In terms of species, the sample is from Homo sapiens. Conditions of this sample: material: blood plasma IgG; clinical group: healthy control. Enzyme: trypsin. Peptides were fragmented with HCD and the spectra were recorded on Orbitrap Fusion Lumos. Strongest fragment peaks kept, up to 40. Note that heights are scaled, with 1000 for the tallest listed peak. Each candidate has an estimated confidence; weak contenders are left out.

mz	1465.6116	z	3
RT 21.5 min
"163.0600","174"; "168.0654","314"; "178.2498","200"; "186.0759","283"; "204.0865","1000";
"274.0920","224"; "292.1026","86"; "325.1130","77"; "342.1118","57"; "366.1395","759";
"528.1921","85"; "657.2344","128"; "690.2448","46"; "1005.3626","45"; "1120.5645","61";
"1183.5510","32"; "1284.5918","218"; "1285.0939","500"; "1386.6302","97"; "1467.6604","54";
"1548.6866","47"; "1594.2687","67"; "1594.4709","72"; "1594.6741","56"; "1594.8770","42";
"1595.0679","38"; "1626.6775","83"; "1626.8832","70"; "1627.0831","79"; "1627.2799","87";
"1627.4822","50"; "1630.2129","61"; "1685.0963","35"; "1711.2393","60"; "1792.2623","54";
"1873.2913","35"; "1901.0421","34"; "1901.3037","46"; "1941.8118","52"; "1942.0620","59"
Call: unassigned
Precursor neutral mass: 4393.813 Da